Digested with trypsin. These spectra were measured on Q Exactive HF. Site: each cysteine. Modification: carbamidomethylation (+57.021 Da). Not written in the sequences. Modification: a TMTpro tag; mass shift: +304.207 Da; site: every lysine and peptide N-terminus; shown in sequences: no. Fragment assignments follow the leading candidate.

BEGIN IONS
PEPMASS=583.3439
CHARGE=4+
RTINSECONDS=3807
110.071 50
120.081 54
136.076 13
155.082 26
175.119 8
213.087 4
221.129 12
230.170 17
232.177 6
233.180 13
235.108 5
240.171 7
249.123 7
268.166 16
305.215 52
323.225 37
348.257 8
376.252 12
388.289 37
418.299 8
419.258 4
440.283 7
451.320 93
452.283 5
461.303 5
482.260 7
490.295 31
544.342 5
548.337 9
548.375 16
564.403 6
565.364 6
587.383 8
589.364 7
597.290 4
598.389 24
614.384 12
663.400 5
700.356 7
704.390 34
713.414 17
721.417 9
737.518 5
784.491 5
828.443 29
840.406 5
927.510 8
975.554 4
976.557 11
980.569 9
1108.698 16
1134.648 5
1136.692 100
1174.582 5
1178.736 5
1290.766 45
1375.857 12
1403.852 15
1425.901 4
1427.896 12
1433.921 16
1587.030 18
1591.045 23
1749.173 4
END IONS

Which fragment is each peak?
{"Imm-F": 120.081, "internal-PG": 155.082, "internal-PGL": 268.166, "cleaved tag": 305.215, "a1": 348.257, "b1": 376.252, "y1": 451.320, "internal-PGLVD": 482.260, "b2": 490.295, "internal-DK": 548.337, "internal-KPG": 587.383, "b3": 589.364, "internal-PGLVDD": 597.290, "y2": 598.389, "b4": 704.390, "y3": 713.414, "y4": 828.443, "y5": 927.510, "a5": 1108.698, "b5": 1136.692, "b7": 1290.766, "a8": 1375.857, "b8": 1403.852}

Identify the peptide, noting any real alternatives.
ANVDKPGLVDDFK
Estimated confidence: 0.99
Runners-up: none in contention

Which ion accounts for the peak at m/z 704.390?
m/z 704.390 = b4; the first 4 residues (ANVD), charge 1+.

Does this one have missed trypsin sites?
None were missed.

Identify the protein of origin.
ATP synthase peripheral stalk subunit d, mitochondrial (Atp5pd, P31399), residues 59 to 71 (shared; other genes: 1).